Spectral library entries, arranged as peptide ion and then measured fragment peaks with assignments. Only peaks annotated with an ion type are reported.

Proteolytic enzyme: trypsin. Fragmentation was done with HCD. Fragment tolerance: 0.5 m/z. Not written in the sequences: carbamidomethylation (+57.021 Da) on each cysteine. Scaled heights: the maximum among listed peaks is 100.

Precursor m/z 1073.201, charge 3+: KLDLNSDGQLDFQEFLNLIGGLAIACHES
(235.1,9) y2
(242.1,11) b2
(357.1,12) b3
(372.0,43) y3
(373.0,13) y3 13C
(470.1,15) b4
(532.1,36) y4
(567.2,9) b5-NH3
(584.2,11) b5
(603.2,67) y5
(671.3,13) b6
(673.8,9) b12++
(716.3,30) y6
(717.3,11) y6 13C
(786.3,23) b7
(787.3,44) y7
(802.3,36) b14++
(843.4,13) b8
(900.4,11) y8
(957.4,25) y9
(958.4,9) y9 13C
(971.4,35) b9
(972.3,14) b9 13C
(989.5,11) b17++
(1014.4,100) y10
(1015.3,18) y10 13C
(1045.9,18) b18++
(1067.6,10) y19++
(1084.5,35) b10
(1085.6,11) b10 13C
(1127.5,43) y11
(1128.5,23) y11 13C
(1182.5,13) b11-NH3
(1199.5,53) b11
(1200.5,18) b11 13C
(1240.6,17) y12
(1346.6,20) b12
(1354.6,24) y13
(1474.6,13) b13
(1475.5,11) b13 13C
(1603.6,9) b14
(1604.7,11) b14 13C
ID confidence: 0.99

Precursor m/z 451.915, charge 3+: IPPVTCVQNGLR
(158.0,22) y1-NH3
(175.1,65) y1
(183.2,39) a2
(211.0,24) b2
(280.2,14) a3
(294.1,49) y5++
(308.1,12) b3
(328.1,15) y3-NH3
(345.2,39) y3
(459.3,100) y4
(460.3,8) y4 13C
(508.2,10) b5
(587.3,85) y5
(588.1,34) y5 13C
(668.3,18) b6
(686.3,31) y6
(846.4,10) y7
(947.4,39) y8
ID confidence: 0.99